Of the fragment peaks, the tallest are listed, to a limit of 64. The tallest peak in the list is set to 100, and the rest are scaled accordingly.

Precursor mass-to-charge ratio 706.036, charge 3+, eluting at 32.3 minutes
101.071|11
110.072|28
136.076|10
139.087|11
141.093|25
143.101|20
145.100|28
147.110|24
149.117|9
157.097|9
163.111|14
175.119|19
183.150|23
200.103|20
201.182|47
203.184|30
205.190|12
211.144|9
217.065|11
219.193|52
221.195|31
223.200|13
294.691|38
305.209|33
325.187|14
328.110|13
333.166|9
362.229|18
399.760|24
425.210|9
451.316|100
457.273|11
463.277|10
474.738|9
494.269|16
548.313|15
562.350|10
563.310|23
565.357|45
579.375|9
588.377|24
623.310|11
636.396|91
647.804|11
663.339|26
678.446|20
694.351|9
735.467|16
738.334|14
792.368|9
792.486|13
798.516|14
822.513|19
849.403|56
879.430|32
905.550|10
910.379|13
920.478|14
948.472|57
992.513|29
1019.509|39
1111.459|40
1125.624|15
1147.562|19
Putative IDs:
  (+304.21)-GWDEGVAQM(+15.99)SVGQK(+304.21) (0.99)
Chemical formula: C77[13C]14H146N24[15N]2O29S
Calculated monoisotopic mass: 2115.0880 Da
Protein: peptidylprolyl isomerase (C7M84_024016, A0A3R7MHN6)
Protein positions: 35-48
Neutral mass: 2115.086 Da
Order taken from the database: E4-G5, M9-S10
Peaks accounted for: 101.071 (imm(Q)), 362.229 (b1), 451.316 (y1), 548.313 (b2), 562.350 (y2-NH3), 579.375 (y2), 636.396 (y3), 663.339 (b3), 735.467 (y4), 849.403 (b5), 920.478 (a6), 948.472 (b6), 1019.509 (b7), 1147.562 (b8)
Probable second peptide in the scan: (+304.21)-C(+57.02)QTAGGIPDDPLHK(+304.21)/3 at m/z 706.38, with 588.377 (y2), 694.351 (b3), 798.516 (y4), 879.430 (b6), 992.513 (b7), 1125.624 (y7)

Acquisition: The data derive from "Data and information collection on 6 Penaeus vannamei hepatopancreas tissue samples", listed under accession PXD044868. The origin of the sample is Penaeus vannamei. Recorded for this sample: material: hepatopancreas; treatment: white spot syndrome virus infection; time: 12 h post infection. Protein digestion was performed with trypsin. The spectra were recorded on Q Exactive HF.